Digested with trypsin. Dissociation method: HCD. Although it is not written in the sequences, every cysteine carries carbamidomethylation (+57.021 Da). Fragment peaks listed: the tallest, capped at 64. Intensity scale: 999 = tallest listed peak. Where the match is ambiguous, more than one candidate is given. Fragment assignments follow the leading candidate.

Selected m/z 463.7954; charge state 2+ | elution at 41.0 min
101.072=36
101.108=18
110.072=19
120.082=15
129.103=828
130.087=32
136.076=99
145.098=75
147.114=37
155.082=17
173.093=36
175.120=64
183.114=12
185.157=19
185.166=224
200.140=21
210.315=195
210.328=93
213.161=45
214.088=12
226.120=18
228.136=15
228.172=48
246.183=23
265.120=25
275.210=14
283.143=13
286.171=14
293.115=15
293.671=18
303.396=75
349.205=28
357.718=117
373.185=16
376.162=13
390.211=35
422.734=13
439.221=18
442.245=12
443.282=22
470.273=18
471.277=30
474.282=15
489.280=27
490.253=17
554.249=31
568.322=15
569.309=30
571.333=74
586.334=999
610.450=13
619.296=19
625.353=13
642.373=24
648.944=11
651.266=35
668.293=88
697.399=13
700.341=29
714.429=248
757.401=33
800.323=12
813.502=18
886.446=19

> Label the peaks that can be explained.
175.120 (y1 +R); 390.211 (y3 +SQ); 489.280 (y4 +V); 586.334 (y5 +P); 293.671 (y5 2+); 714.429 (y6 +K); 357.718 (y6 2+); 813.502 (y7 +V); 213.161 (b2 +LV); 373.185 (y3-NH3); 568.322 (y5-H2O); 569.309 (y5-NH3); 697.399 (y6-NH3); 349.205 (y6-NH3 2+); 185.166 (a2); 228.172 (internal-VK); 101.072 (imm Q); 101.108 (imm K)

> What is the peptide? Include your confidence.
LVKPVSQR [confident]

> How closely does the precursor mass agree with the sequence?
Theoretical m/z 463.7927; mass error +5.8 ppm.

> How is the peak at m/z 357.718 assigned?
The peak at m/z 357.718 is the ion y6 2+, which here means the last 6 residues (KPVSQR), charge 2+.

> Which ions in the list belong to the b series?
b2.